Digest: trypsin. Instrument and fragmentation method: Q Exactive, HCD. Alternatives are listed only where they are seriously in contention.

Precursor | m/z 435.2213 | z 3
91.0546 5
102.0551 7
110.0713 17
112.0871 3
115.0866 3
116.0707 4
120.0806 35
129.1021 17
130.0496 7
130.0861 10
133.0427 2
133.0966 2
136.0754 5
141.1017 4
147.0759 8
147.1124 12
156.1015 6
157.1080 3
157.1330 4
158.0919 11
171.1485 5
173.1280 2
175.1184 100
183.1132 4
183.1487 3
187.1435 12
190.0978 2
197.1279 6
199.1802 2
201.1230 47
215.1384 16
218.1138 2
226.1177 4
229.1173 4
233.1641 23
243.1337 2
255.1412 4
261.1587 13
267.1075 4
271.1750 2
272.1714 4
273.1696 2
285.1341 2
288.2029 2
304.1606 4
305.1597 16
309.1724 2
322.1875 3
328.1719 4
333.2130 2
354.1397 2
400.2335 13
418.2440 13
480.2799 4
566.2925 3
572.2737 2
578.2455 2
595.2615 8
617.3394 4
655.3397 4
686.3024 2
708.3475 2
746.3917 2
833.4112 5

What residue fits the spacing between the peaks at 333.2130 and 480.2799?
For a gap of 147.0669, the match is phenylalanine (F), with residue mass 147.0684.

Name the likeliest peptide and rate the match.
DIELSEHFSVK (prob. 0.99)

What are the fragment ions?
y1	147.1124
y3	333.2130
y4	480.2799
y5	617.3394
y5(2+)	309.1724
y7	833.4112
b2	229.1173
y1-H2O	129.1021
y1-NH3	130.0861
a2	201.1230
internal-SEH	354.1397
Imm-E	102.0551
Imm-H	110.0713
Imm-F	120.0806

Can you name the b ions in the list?
b2.